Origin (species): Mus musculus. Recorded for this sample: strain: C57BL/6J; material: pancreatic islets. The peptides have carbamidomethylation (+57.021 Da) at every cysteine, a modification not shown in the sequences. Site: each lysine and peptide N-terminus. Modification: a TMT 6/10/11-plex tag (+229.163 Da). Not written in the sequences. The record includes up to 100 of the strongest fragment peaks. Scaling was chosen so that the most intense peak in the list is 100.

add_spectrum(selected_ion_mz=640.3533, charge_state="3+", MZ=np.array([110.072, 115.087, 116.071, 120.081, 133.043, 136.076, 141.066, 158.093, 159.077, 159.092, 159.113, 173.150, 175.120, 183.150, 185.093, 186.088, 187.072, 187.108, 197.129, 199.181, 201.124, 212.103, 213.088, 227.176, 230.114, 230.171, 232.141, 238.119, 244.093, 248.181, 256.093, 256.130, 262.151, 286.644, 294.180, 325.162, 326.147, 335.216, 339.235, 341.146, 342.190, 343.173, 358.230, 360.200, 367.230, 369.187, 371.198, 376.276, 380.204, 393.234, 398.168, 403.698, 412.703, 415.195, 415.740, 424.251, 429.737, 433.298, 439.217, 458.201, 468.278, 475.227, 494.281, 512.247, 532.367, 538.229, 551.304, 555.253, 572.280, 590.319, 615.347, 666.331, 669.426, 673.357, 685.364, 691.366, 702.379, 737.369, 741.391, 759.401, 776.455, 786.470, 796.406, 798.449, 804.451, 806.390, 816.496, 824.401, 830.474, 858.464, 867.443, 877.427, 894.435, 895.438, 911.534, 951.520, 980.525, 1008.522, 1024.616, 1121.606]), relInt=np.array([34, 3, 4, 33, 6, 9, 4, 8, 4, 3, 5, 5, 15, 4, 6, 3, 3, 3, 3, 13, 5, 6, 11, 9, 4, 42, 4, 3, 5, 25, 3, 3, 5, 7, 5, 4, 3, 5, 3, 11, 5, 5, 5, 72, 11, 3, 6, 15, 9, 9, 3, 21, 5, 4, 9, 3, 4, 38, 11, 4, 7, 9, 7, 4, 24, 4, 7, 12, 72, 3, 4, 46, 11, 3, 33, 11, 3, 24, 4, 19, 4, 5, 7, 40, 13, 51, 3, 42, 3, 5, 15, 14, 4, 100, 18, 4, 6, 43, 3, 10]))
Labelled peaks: 175.120 (y1), 232.141 (y2), 360.200 (y3), 475.227 (y4), 238.119 (y4++), 572.280 (y5), 286.644 (y5++), 685.364 (y6), 798.449 (y7), 911.534 (y8), 1024.616 (y9), 393.234 (b1), 494.281 (b2), 551.304 (b3), 666.331 (b4), 737.369 (b5), 824.401 (b6), 895.438 (b7), 1008.522 (b8), 1121.606 (b9), 158.093 (y1-NH3), 342.190 (y3-H2O), 458.201 (y4-NH3), 555.253 (y5-NH3), 806.390 (b6-H2O), 877.427 (b7-H2O), 796.406 (a6), 867.443 (a7), 980.525 (a8), 141.066 (int TG-H2O), 159.077 (int TG), 185.093 (int PD-CO), 186.088 (int QG), 187.072 (int N(deam)A), 199.181 (int LL-CO), 212.103 (int ASA-H2O), 213.088 (int PD), 227.176 (int LL), 230.114 (int ASA), 244.093 (int DQ), 341.146 (int PDQ), 398.168 (int PDQG), 136.076 (Imm-Y), 230.171 (intact tag)
Candidate peptides: {"YTGN(deam)ASALLILPDQGR": "99%"}
Mods: deamidation on N4
Chemical formula: C82[13C]4H140N21[15N]O27
Theoretical neutral mass: 1918.0363 Da
Backbone bonds with an ion: 15 of 15
From protein: Serine protease inhibitor A3K (Serpina3k, P07759)
Residues: 267-282
Taxon: Mus musculus
Stretches of unproven order: none